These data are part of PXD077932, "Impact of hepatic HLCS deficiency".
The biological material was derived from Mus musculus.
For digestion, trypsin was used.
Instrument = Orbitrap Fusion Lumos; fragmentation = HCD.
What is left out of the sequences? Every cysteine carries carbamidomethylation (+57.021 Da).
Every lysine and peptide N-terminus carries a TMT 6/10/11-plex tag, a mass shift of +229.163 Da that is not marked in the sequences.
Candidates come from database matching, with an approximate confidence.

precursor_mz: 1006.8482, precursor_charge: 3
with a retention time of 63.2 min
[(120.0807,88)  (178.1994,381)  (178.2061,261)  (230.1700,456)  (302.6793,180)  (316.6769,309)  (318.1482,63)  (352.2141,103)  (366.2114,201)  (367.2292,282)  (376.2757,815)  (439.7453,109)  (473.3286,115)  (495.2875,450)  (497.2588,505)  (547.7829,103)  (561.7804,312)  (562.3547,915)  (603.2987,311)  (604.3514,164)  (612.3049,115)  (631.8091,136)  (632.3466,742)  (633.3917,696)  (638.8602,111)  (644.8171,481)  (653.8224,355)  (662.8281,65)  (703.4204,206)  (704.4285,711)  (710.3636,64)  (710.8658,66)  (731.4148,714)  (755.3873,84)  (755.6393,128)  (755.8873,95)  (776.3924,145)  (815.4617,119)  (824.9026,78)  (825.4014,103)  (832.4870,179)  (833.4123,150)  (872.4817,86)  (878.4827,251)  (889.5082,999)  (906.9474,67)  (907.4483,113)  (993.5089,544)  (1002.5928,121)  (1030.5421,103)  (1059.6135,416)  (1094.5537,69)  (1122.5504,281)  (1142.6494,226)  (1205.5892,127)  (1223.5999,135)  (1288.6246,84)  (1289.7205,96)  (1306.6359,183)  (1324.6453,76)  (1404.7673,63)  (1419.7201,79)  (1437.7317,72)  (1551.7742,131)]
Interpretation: HQHVFDETTLNNFM[Oxidation]GLGQAAWK
Confidence: 99%
Mods: oxidation on M14
Bonds covered: 21 of 21
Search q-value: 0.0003
Organism: Mus musculus
Stretches of unproven order: none
Fragment matches:
[(120.0807,88)[imm. F]  (178.1994,381)[?]  (178.2061,261)[?]  (230.1700,456)[whole tag]  (302.6793,180)[?]  (316.6769,309)[b3^2+]  (318.1482,63)[int(M[Oxidation]GL)]  (352.2141,103)[?]  (366.2114,201)[b4^2+]  (367.2292,282)[b1]  (376.2757,815)[y1]  (439.7453,109)[b5^2+]  (473.3286,115)[?]  (495.2875,450)[b2]  (497.2588,505)[b6^2+]  (547.7829,103)[?]  (561.7804,312)[b7^2+]  (562.3547,915)[y2]  (603.2987,311)[b8-H2O^2+]  (604.3514,164)[a3]  (612.3049,115)[b8^2+]  (631.8091,136)[?]  (632.3466,742)[b3]  (633.3917,696)[y3]  (638.8602,111)[?]  (644.8171,481)[?]  (653.8224,355)[b9-H2O^2+]  (662.8281,65)[b9^2+]  (703.4204,206)[a4]  (704.4285,711)[y4]  (710.3636,64)[b10-H2O^2+]  (710.8658,66)[b10-H2O^2+ M+1]  (731.4148,714)[b4]  (755.3873,84)[?]  (755.6393,128)[?]  (755.8873,95)[?]  (776.3924,145)[b11^2+]  (815.4617,119)[y5-NH3]  (824.9026,78)[b12-NH3^2+]  (825.4014,103)[b12-NH3^2+ M+1]  (832.4870,179)[y5]  (833.4123,150)[b12^2+]  (872.4817,86)[y6-NH3]  (878.4827,251)[b5]  (889.5082,999)[y6]  (906.9474,67)[b13^2+]  (907.4483,113)[b13^2+ M+1]  (993.5089,544)[b6]  (1002.5928,121)[y7]  (1030.5421,103)[?]  (1059.6135,416)[y8]  (1094.5537,69)[a7]  (1122.5504,281)[b7]  (1142.6494,226)[y9-CH4SO]  (1205.5892,127)[b8-H2O]  (1223.5999,135)[b8]  (1288.6246,84)[?]  (1289.7205,96)[y10-CH4SO]  (1306.6359,183)[b9-H2O]  (1324.6453,76)[b9]  (1404.7673,63)[?]  (1419.7201,79)[b10-H2O]  (1437.7317,72)[b10]  (1551.7742,131)[b11]]